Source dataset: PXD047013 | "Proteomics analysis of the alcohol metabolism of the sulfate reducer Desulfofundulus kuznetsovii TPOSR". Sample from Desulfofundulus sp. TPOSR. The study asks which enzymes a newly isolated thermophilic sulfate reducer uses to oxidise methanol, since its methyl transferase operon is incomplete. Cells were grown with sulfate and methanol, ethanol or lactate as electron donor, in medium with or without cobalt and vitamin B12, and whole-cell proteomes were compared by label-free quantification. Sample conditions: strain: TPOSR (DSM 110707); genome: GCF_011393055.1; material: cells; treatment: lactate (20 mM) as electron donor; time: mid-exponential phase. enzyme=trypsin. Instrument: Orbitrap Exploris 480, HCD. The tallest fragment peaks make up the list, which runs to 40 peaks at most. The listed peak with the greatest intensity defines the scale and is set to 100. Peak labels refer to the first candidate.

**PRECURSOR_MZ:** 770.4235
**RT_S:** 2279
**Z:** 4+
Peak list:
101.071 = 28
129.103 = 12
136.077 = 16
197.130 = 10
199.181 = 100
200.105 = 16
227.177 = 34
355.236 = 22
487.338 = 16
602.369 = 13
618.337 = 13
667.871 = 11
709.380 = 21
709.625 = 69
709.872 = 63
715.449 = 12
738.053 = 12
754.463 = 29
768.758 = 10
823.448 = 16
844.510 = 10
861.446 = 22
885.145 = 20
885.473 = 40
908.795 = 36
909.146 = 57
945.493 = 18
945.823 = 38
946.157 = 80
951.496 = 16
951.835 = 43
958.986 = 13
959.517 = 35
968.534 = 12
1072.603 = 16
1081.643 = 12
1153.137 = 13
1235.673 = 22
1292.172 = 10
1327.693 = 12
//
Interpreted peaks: [(101.071, "immonium Q"), (136.077, "immonium Y"), (199.181, "a2+"), (227.177, "b2+"), (355.236, "b3+"), (487.338, "y4+"), (602.369, "y5+"), (618.337, "y10++"), (667.871, "y11++"), (715.449, "y6+"), (768.758, "y20+++"), (861.446, "y22+++"), (951.496, "y25+++"), (951.835, "y25+++ M+1"), (959.517, "y8+"), (1072.603, "y9+"), (1235.673, "y10+")]
Putative peptide: LIQAADYDVEKAEKGIVYIDEIDKIAR
P(correct): 0.90
Calculated mass: 3077.6285 Da
Precursor error: +11.8 ppm
Bond coverage: 11 of 26
Order taken from the database: D6-Y7, D8-I16, D20-E21, K24-R27